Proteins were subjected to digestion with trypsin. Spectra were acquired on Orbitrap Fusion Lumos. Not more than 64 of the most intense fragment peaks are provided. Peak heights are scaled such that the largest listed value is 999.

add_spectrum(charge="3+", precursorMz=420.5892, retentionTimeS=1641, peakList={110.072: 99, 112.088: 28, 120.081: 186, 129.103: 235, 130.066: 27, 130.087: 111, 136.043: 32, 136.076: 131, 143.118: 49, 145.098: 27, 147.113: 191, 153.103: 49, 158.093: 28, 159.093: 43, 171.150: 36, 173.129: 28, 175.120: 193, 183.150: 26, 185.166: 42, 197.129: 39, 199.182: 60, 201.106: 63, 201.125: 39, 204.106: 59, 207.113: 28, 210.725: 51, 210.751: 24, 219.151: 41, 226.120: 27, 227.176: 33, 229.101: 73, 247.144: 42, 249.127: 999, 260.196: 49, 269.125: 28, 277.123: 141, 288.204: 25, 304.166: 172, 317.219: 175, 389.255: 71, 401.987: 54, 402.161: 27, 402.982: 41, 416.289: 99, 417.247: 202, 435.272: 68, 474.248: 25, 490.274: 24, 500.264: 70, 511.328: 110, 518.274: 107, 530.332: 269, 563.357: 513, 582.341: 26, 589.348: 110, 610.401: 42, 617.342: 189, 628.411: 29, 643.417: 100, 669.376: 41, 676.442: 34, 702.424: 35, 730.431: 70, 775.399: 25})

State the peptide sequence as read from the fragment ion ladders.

The precursor appears at m/z 420.5892 with charge 3+; its neutral mass is 1258.746 Da.

Here is the y series, read from the C-terminus and starting from water plus a proton (19.018):
y1 175.120: +156.102 = R
y2 304.166: +129.046 = E
y3 417.247: +113.081 = L/I
y4 530.332: +113.085 = L/I
y5 643.417: +113.085 = L/I
Difference between MH+ and the last y ion: 616.34 = a gap (residues unknown)

The b series goes from the N-terminus, and its starting value is a proton (1.007):
b 518.274: +517.267 = a gap (residues unknown)
b 617.342: +99.068 = V
b 730.431: +113.089 = L/I

These singly charged ions give only part of the sequence: <gap 517.267>VLLLER. Mass does not tell L from I, so L stands for either.

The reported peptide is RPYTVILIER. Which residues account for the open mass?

The gap of 517.267 is RPYT, calculated 517.265.
Whole peptide: calculated 1258.740 Da, measured 1258.746.

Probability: 99%
Peak identities: {"R-NH3 immonium": 112.088, "Y immonium": 136.076, "y1-NH3": 158.093, "y1": 175.120, "y2": 304.166, "y3": 417.247, "b4-H2O": 500.264, "b4": 518.274, "y4": 530.332, "a5": 589.348, "b5": 617.342, "y5": 643.417, "b6": 730.431}